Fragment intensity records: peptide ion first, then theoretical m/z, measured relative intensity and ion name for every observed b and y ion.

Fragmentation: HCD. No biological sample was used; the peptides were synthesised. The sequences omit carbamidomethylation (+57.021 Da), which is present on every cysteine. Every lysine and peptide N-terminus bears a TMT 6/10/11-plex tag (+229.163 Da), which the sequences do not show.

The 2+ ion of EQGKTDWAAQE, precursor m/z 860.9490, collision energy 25
276.119 ... 5 (y2)
347.156 ... 2 (y3)
359.213 ... 8 (b1)
418.193 ... 2 (y4)
487.271 ... 5 (b2)
501.803 ... 4 (b5 2+)
559.316 ... 100 (b6 2+)
604.273 ... 13 (y5)
652.356 ... 23 (b7 2+)
687.875 ... 48 (b8 2+)
723.393 ... 55 (b9 2+)
787.422 ... 89 (b10 2+)
901.551 ... 2 (b4)
1117.625 ... 15 (b6)
1234.627 ... 2 (y9)
1303.705 ... 1 (b7)
1362.685 ... 3 (y10)
1374.742 ... 3 (b8)
1445.779 ... 5 (b9)

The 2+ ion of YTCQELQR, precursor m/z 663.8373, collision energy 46
175.119 ... 100 (y1)
303.178 ... 15 (y2)
393.234 ... 50 (b1)
416.262 ... 32 (y3)
494.281 ... 51 (b2)
545.304 ... 9 (y4)
654.312 ... 43 (b3)
673.363 ... 8 (y5)
782.370 ... 35 (b4)
833.393 ... 7 (y6)
911.413 ... 29 (b5)
934.441 ... 11 (y7)
1024.497 ... 2 (b6)

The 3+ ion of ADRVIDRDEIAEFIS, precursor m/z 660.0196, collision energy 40
106.050 ... 12 (y1)
219.134 ... 13 (y2)
286.671 ... 14 (b3 2+)
301.207 ... 5 (b1)
336.206 ... 1 (b4 2+)
392.748 ... 2 (b5 2+)
416.234 ... 29 (b2)
450.261 ... 19 (b6 2+)
528.312 ... 11 (b7 2+)
572.335 ... 4 (b3)
585.825 ... 39 (b8 2+)
650.346 ... 22 (b9 2+)
706.888 ... 13 (b10 2+)
742.407 ... 27 (b11 2+)
806.928 ... 100 (b12 2+)
880.462 ... 13 (b13 2+)
899.515 ... 15 (b6)
1079.537 ... 2 (y9)

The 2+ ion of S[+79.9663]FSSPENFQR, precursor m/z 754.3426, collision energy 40
175.119 ... 100 (y1)
303.178 ... 12 (y2)
397.169 ... 33 (b1)
450.246 ... 18 (y3)
564.289 ... 58 (y4)
693.331 ... 6 (y5)
790.384 ... 42 (y6)
877.416 ... 15 (y7)
964.448 ... 24 (y8)
1111.517 ... 18 (y9)